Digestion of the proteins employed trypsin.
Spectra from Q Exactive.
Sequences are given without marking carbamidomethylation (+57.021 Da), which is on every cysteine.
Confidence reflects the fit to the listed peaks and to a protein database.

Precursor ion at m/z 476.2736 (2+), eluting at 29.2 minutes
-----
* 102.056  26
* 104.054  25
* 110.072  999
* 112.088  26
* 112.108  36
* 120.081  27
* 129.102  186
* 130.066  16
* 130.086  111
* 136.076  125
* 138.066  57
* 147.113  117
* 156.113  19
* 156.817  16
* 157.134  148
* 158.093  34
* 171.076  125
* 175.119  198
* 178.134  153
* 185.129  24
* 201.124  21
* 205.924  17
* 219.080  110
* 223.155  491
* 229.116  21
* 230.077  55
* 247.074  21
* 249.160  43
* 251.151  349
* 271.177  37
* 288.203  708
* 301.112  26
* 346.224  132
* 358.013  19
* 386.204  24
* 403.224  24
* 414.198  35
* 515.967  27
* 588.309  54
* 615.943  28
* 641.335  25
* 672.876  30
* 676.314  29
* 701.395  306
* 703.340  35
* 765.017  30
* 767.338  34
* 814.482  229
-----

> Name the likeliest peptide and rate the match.
1) HIIEINGR (confidence 95%)

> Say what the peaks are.
Imm-E (102.06), Imm-H (110.07), Imm-R-17 (112.09), y1-17 (158.09), y1 (175.12), a2 (223.16), b2 (251.15), b3-18 (346.22), int EING (414.20), y5 (588.31), y6 (701.40), y7 (814.48)

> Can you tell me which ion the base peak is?
m/z 110.072 is identified as Imm-H, representing the immonium ion of histidine.

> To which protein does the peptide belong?
Metallo-beta-lactamase family protein (HNP76_000354, A0A7W8G786, Treponema ruminis), residues 19 to 26.

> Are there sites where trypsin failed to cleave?
Count: 0.

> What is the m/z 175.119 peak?
The peak at m/z 175.119 is y1: the last residue (R), charge 1+.